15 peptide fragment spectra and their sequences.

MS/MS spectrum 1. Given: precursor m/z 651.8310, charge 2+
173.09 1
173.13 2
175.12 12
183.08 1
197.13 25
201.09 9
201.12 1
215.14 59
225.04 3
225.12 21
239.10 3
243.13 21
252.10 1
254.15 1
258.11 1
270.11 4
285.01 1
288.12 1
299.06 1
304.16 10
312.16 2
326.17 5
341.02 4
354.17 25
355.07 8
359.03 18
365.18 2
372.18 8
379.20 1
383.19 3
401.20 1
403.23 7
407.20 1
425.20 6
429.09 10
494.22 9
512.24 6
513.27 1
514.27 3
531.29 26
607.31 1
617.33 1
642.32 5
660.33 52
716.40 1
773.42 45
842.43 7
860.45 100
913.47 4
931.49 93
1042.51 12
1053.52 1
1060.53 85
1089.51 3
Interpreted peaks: y1 (175.12), y2 (304.16), y3 (403.23), y4 (531.29), y5 (660.33), y6 (773.42), y7 (860.45), y8 (931.49), y9 (1060.53), b2 (243.13), b3 (372.18), y4-NH3 (514.27), y5-H2O (642.32), y7-H2O (842.43), y8-H2O (913.47), y9-H2O (1042.51), b2-H2O (225.12), b3-H2O (354.17), b5-H2O (512.24), a2 (215.14), internal EA-CO (173.09), internal SL-CO (173.13), internal EA-H2O (183.08), internal EA (201.09), internal SL (201.12), internal EQ (258.11), internal EAS-H2O (270.11), internal EAS (288.12), internal LEAS (401.20)
What it could be:
1. ELEASLEQVER, high, 99%

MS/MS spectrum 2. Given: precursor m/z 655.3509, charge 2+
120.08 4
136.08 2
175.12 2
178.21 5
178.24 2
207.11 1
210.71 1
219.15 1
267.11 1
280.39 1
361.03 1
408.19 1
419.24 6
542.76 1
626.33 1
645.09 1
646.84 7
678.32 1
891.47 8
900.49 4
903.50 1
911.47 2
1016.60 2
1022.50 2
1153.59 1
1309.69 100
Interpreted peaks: y1 (175.12), y3 (419.24), y7 (911.47), y9 (1153.59), b7 (891.47), b8 (1022.50), precursor-NH3^2 (646.84), precursor (1309.69), Y immonium (136.08)
What it could be:
1. RLETLYDMLR, high, 99%

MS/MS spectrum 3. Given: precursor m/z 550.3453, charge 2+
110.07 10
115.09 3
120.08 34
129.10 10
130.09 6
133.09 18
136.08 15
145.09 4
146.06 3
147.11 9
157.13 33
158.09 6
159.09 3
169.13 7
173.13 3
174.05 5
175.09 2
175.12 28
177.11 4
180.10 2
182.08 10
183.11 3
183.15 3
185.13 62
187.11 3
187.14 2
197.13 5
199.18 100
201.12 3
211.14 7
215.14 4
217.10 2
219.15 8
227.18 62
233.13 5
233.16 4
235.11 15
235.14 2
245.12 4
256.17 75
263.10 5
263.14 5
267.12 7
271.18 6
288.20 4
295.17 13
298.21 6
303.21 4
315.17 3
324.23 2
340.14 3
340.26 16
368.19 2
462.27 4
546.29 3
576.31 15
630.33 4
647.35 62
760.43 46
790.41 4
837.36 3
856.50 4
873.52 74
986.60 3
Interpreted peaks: y1 (175.12), y4 (462.27), y5 (576.31), y6 (647.35), y7 (760.43), y8 (873.52), y9 (986.60), b2 (227.18), b3 (340.26), y1-NH3 (158.09), y2-NH3 (245.12), y6-NH3 (630.33), a2 (199.18), internal IA-CO (157.13), internal SI-CO (173.13), internal SI-H2O (183.11), internal IA (185.13), internal SI (201.12), internal LIA (298.21), internal NSI (315.17)
What it could be:
1. LILIANSISR, high, 99%

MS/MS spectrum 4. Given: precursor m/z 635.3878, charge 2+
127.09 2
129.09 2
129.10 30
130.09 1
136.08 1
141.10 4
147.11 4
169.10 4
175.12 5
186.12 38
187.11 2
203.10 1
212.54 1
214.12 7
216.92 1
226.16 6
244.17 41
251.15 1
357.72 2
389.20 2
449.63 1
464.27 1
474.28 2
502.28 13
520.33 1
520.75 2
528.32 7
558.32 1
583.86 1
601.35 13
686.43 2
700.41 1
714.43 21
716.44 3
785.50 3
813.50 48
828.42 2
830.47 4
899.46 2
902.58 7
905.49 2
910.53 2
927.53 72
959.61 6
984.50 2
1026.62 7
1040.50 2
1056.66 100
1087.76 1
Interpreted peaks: y1 (147.11), y2 (244.17), y8 (902.58), y9 (959.61), y10 (1056.66), b2 (214.12), b9 (927.53), b9^2 (464.27), y1-H2O (129.10), y1-NH3 (130.09), y2-H2O (226.16), b9-NH3 (910.53), a2 (186.12), internal HI (251.15), internal PGPH (389.20), internal PGPHI (502.28), internal PGPHIV (601.35)
What it could be:
1. NVPGPHIVIVPK, high, 99%

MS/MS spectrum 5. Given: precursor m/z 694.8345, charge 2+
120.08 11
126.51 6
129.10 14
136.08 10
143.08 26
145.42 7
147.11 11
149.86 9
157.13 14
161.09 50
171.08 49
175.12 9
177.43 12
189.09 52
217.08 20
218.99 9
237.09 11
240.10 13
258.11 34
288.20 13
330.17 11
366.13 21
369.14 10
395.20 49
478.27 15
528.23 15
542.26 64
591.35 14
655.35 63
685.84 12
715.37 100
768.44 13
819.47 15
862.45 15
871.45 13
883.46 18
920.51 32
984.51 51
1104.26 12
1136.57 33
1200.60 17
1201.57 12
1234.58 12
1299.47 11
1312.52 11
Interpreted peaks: y1 (147.11), y3 (395.20), y4 (542.26), y5 (655.35), y6 (768.44), y7 (883.46), y8 (984.51), y10 (1200.60), b2 (189.09), y1-H2O (129.10), y4-CH4SO (478.27), y5-CH4SO (591.35), y7-CH4SO (819.47), y8-CH4SO (920.51), b2-H2O (171.08), b3-H2O (258.11), a2 (161.09), precursor-H2O^2 (685.84), internal SE (217.08), internal TDI (330.17), F immonium (120.08)
What it could be:
1. STSETDILFTM(+15.99)K, high, 99%
Taxon: Trichoplusia ni

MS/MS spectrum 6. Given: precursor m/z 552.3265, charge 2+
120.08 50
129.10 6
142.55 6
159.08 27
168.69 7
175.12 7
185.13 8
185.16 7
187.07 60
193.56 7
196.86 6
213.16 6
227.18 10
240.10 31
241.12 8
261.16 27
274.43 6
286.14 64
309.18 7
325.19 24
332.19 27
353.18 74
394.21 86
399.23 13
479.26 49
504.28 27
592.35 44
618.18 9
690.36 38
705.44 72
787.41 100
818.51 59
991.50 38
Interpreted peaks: y2 (261.16), y3 (332.19), y4 (479.26), y5 (592.35), y6 (705.44), y7 (818.51), b2 (187.07), b3 (286.14), b4 (399.23), y1-H2O (129.10), a2 (159.08), internal VL-CO (185.16), internal VL (213.16), internal LL (227.18), F immonium (120.08)
What it could be:
1. DAVLLIFANK, high, 99%
Taxon: Spodoptera frugiperda

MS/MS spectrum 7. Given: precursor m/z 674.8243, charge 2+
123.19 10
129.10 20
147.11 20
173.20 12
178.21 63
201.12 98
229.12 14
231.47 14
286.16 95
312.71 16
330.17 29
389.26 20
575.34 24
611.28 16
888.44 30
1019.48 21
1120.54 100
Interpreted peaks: y1 (147.11), y8 (888.44), y9 (1019.48), y10 (1120.54), b2 (229.12), b3 (330.17), y1-H2O (129.10), a2 (201.12)
What it could be:
1. DLTMESHSSTLK, fairly high, 90%
Taxon: Trichoplusia ni

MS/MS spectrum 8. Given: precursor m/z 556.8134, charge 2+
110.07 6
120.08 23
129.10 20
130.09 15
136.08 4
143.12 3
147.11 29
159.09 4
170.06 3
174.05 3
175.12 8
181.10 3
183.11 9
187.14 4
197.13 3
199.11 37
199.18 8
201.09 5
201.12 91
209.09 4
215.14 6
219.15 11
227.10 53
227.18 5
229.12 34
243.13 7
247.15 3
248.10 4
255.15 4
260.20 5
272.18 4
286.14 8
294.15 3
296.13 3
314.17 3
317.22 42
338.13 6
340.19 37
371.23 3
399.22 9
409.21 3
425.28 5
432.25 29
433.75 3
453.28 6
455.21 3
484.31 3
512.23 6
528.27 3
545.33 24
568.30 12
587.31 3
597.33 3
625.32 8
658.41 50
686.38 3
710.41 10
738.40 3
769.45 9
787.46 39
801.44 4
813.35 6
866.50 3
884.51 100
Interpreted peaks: y1 (147.11), y2 (260.20), y3 (317.22), y4 (432.25), y5 (545.33), y6 (658.41), y7 (787.46), y8 (884.51), b2 (229.12), b4 (455.21), b5 (568.30), y1-H2O (129.10), y1-NH3 (130.09), y7-H2O (769.45), y8-H2O (866.50), y8-H2O^2 (433.75), a2 (201.12), internal EP-CO (199.11), internal LI-CO (199.18), internal EP-H2O (209.09), internal EL-CO (215.14), internal EP (227.10), internal LI (227.18), internal EL (243.13), internal IDG (286.14), internal PEL (340.19), internal LIDG (399.22), internal PELIDG (625.32)
What it could be:
1. VEPELIDGLK, high, 99%

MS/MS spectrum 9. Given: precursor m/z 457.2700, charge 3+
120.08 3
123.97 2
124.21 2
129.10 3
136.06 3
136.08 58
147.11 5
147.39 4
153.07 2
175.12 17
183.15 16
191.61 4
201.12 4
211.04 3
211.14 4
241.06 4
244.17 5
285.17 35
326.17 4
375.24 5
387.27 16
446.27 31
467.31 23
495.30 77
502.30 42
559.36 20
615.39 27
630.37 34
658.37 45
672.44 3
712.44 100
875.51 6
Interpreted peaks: y1 (175.12), y3 (387.27), y4 (502.30), y5 (615.39), y6 (712.44), b2 (285.17), b3^2 (191.61), b4 (495.30), b5 (658.37), a4 (467.31), a5 (630.37), internal PL-CO (183.15), internal PL (211.14), internal PLD (326.17), Y immonium (136.08)
What it could be:
1. RQPLYPLDLVR, high, 99%
Taxon: Trichoplusia ni

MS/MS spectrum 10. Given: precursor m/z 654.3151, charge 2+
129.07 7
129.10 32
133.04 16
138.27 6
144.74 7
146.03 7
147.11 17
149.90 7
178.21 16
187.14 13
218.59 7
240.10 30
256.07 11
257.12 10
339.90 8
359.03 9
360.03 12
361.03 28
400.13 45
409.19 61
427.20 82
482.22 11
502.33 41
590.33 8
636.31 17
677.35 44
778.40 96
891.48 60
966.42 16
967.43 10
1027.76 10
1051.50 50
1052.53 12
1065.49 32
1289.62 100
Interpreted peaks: y1 (147.11), y5 (590.33), y6 (677.35), y7 (778.40), y8 (891.48), y9 (1051.50), b2 (257.12), y1-H2O (129.10), b2-NH3 (240.10), b3-NH3 (400.13), C(cam) immonium (133.04)
What it could be:
1. QQC(+57.02)LTSNDTLK, high, 99%

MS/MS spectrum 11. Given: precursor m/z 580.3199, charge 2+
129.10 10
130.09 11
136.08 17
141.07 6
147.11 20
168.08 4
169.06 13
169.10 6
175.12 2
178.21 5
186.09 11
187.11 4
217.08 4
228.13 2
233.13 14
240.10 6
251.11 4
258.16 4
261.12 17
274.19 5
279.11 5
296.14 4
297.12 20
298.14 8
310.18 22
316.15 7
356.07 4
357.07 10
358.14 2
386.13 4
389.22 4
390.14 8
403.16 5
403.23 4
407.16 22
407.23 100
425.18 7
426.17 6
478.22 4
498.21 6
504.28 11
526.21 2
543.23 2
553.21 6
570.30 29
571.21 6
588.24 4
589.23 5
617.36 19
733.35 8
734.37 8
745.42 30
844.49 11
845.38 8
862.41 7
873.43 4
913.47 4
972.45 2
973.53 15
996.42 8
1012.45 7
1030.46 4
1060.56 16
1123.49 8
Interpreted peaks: y1 (175.12), y2 (274.19), y3 (403.23), y4 (504.28), y5 (617.36), y6 (745.42), y7 (844.49), y8 (973.53), y9 (1060.56), b2 (187.11), b3 (316.15), b2-H2O (169.10)
What it could be:
1. VSEVQITEVR, high, 99%
Taxon: Trichoplusia ni

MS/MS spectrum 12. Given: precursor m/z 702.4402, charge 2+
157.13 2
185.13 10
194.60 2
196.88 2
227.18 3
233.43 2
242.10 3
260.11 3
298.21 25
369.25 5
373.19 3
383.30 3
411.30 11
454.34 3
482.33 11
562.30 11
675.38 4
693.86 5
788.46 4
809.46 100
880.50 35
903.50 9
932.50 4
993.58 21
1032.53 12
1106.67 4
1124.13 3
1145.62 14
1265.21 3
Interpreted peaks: y9 (809.46), y10 (880.50), y11 (993.58), y12 (1106.67), b2 (185.13), b3 (298.21), b4 (411.30), a2 (157.13), a4 (383.30), internal LL (227.18)
What it could be:
1. ALLLLAPGAPAVAAR, fairly high, 90%
Taxon: Trichoplusia ni

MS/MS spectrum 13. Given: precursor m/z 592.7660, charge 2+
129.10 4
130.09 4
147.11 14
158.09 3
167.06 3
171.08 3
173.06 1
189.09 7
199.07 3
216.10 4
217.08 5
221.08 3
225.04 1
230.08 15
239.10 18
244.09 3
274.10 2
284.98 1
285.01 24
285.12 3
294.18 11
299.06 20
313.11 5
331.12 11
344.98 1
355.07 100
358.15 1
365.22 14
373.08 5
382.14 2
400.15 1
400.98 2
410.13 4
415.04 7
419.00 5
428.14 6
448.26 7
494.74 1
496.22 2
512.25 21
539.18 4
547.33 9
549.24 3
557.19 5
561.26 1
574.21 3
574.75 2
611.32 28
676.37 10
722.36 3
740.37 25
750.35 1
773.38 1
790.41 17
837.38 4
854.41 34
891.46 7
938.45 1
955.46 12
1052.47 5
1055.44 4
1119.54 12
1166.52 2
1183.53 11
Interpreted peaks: y1 (147.11), y2 (294.18), y3 (365.22), y4 (512.25), y5 (611.32), y6 (740.37), y7 (854.41), y8 (955.46), b3 (230.08), b4 (331.12), b6 (574.21), y1-H2O (129.10), y1-NH3 (130.09), y4-CH4SO (448.26), y5-CH4SO (547.33), y6-CH4SO (676.37), y6-H2O (722.36), y7-CH4SO (790.41), y7-NH3 (837.38), y9-H2O (1052.47), b4-H2O (313.11), b5-NH3 (428.14), b6-NH3 (557.19), internal GDT (274.10)
What it could be:
1. GGDTNEVM(+15.99)AFK, high, 99%

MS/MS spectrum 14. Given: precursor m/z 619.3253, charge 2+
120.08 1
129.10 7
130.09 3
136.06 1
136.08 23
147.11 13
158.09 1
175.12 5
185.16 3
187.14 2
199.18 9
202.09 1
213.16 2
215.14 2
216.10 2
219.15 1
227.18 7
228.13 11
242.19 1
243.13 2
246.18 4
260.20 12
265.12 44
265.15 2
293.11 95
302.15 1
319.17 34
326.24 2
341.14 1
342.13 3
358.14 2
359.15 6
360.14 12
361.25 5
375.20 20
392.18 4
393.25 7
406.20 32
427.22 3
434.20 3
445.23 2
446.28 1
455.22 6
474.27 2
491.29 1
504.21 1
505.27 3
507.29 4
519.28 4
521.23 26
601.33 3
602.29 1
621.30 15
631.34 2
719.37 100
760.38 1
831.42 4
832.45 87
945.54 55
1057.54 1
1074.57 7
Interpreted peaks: y1 (175.12), y3 (319.17), y4 (434.20), y5 (521.23), y7 (719.37), y8 (832.45), y9 (945.54), y10 (1074.57), b2 (293.11), b3 (406.20), b4 (519.28), y1-NH3 (158.09), y3-NH3 (302.15), y5-NH3 (504.21), y6-H2O (602.29), a2 (265.12), a4 (491.29), internal IV-CO (185.16), internal II-CO (199.18), internal IV (213.16), internal EI-CO (215.14), internal II (227.18), internal EI (243.13), internal IIV (326.24), Y immonium (136.08)
What it could be:
1. YEIIVVSDGSR, high, 99%
Taxon: Trichoplusia ni

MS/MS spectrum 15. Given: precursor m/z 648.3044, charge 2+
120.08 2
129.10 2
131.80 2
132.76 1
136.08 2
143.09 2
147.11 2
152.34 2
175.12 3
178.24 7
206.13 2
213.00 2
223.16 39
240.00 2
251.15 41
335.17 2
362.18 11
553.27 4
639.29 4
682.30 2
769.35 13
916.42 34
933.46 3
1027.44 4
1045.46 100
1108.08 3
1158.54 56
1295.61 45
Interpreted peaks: y1 (175.12), y4 (553.27), y5 (682.30), y6 (769.35), y7 (916.42), y8 (1045.46), y9 (1158.54), b2 (251.15), y8-H2O (1027.44), b3-H2O (362.18), a2 (223.16), precursor-H2O^2 (639.29), precursor (1295.61), F immonium (120.08), Y immonium (136.08)
What it could be:
1. HLEFSESQYR, high, 99%

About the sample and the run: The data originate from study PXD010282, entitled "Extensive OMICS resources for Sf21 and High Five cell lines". Organisms in this study: Spodoptera frugiperda and Trichoplusia ni. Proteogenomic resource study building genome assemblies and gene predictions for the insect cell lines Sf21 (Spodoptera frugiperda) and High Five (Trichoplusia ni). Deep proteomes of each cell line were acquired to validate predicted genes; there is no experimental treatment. Digestion was done with trypsin. Where isotope peaks gave a fragment's charge, it was converted to its singly charged m/z.